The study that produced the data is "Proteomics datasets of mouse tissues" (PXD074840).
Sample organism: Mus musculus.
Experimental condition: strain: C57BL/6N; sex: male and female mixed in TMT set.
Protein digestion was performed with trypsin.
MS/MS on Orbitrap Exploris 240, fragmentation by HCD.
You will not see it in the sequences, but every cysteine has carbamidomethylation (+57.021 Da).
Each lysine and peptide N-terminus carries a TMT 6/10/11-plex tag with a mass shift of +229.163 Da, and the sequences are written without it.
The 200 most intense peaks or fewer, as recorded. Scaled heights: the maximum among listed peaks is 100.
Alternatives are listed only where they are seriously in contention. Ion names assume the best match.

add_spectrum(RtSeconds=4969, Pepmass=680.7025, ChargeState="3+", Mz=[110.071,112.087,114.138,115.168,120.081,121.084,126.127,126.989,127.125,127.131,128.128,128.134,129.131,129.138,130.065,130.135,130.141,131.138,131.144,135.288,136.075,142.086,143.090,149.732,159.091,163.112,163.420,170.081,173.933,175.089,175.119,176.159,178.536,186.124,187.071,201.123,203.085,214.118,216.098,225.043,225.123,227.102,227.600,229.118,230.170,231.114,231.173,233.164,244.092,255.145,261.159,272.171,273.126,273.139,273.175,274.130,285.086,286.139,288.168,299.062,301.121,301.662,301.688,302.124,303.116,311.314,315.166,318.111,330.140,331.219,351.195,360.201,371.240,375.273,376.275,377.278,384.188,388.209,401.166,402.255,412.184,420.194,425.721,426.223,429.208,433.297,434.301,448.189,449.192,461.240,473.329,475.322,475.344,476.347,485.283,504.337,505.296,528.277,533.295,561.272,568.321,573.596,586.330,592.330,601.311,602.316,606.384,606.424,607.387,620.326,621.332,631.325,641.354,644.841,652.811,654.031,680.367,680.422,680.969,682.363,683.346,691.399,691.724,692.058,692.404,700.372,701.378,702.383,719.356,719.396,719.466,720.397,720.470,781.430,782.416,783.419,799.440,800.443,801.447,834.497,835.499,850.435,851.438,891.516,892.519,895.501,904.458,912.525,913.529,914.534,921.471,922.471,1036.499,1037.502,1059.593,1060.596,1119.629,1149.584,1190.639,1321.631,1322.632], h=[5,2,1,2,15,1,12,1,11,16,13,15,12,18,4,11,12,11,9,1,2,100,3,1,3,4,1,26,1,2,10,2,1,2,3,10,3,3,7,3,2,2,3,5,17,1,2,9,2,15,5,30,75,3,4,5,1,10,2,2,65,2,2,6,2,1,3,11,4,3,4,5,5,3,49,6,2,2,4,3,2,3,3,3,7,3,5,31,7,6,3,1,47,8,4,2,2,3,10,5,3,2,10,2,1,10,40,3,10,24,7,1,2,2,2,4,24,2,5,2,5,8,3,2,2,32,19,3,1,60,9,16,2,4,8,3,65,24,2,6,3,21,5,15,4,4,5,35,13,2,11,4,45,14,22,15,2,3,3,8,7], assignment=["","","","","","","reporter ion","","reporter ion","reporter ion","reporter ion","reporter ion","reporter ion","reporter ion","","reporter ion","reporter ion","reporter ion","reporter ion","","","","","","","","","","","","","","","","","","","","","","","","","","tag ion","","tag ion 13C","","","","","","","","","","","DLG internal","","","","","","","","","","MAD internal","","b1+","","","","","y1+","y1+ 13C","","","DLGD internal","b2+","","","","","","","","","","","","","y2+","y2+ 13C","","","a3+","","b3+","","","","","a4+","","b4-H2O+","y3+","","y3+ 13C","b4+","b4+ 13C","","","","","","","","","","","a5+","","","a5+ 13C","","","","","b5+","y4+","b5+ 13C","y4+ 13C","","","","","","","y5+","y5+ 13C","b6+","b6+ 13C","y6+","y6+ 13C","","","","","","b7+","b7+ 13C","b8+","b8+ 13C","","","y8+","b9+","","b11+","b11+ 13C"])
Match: TAMSVMADLGDLMVK
Match confidence: almost certain
Alternative assignments: nothing close
Chemical formula: C82[13C]8H156N18[15N]2O26S3
Theoretical neutral mass: 2039.0871 Da
Explained intensity: 42%
Bond coverage: 14 of 14
Measured neutral mass: 2039.086 Da